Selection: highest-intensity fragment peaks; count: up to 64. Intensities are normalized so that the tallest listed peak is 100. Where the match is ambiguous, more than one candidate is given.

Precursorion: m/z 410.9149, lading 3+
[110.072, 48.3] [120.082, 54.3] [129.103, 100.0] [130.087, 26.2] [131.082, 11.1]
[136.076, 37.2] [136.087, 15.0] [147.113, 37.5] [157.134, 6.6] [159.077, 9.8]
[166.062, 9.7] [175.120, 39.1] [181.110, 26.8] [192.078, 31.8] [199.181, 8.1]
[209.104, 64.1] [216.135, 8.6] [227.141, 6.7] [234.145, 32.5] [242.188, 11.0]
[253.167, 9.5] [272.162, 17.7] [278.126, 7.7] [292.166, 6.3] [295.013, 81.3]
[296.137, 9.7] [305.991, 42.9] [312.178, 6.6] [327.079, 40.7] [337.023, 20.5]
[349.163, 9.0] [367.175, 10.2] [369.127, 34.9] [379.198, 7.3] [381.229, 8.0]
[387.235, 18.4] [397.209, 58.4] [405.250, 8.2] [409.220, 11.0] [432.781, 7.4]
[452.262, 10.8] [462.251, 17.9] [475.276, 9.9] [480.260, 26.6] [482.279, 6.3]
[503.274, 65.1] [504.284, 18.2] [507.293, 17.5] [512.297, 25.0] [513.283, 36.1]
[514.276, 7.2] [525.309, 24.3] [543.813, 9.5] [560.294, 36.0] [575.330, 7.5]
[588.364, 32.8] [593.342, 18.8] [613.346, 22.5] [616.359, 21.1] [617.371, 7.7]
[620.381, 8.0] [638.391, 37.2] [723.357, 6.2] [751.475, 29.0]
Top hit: AHSALLLKYSK, probability 99%
Calculated mass: 1229.7132 Da
Precursor error: +7.8 ppm
Explained intensity: 50%
Bond coverage: 10 of 10
Protein match: Alpha-protein kinase 1 (ALPK1, Q96QP1)
Residues: 1010-1020
Precursor neutral mass: 1229.723 Da
Order not shown by the fragments: none
Peak labels: 129.103 is y1-H2O, 209.104 is b2, 397.209 is y3, 110.072 is immonium H, 147.113 is y1, 638.391 is y5, 136.076 is immonium Y, 234.145 is y2, 751.475 is y6, 181.110 is a2, 480.260 is b5, 130.087 is y1-NH3, 525.309 is y4, 593.342 is b6, 387.235 is y10+++, 462.251 is b5-H2O, 272.162 is int. SAL, 507.293 is y4-H2O, 409.220 is int. HSAL, 452.262 is a5, 367.175 is b4, 296.137 is b3, 349.163 is b4-H2O, 216.135 is y2-H2O, 405.250 is int. LKY, 620.381 is y5-H2O, 278.126 is b3-H2O, 575.330 is b6-H2O, 432.781 is y7++, 379.198 is y3-H2O

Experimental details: Sample: Homo sapiens. The digestion used trypsin. Precursors were fragmented using HCD.